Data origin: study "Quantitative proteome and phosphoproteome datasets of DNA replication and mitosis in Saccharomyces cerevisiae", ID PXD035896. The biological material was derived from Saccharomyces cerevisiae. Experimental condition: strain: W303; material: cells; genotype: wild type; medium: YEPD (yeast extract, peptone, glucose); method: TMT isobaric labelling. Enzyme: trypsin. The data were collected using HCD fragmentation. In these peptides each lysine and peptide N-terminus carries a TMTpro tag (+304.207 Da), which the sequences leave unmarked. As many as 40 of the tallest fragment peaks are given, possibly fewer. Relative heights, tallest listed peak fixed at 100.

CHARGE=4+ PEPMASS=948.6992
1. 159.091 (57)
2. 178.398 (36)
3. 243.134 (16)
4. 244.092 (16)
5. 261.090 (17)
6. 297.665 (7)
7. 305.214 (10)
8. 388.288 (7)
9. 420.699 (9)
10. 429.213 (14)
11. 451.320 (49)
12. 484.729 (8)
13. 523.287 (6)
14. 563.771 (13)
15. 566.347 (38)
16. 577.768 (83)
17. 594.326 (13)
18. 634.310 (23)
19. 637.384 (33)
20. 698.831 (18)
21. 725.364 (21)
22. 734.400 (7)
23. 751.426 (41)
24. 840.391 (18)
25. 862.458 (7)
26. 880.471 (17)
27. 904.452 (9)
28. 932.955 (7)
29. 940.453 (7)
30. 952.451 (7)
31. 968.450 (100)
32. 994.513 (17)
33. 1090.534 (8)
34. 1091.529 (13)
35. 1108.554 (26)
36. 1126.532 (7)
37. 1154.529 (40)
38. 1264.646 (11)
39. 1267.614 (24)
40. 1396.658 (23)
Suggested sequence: M[Oxidation]AAMDQWLEMEIGITGGEEDGVNNENADK 0.98
Formula: C146[13C]14H253N37[15N]4O58S3
Calculated monoisotopic mass: 3790.7621 Da
Mass error: +1.5 ppm
Share of listed intensity explained: 75%
Bond coverage: 16 of 28
Observed mass: 3790.768 Da
Order not fixed by the main ion series: M1-A2, M10-D20, G21-V22
Assignments: b6 = 968.450, imm(W) = 159.091, y1 = 451.320, y4 = 751.426, b7 = 1154.529, y2 = 566.347, y3 = 637.384, y7 = 1108.554, b8 = 1267.614, b9 = 1396.658, b4 = 725.364, b5 = 840.391, internal-EM = 261.090, y6 = 994.513, y5 = 880.471, internal-DQ = 244.092, internal-LE = 243.134, internal-WLE = 429.213, y7-NH3 = 1091.529, b3 = 594.326, y9 = 1264.646, whole tag = 305.214, b6-CH4SO = 904.452, b7-CH4SO = 1090.534, a7 = 1126.532, y5-H2O = 862.458, y4-NH3 = 734.400, a6 = 940.453, b2 = 523.287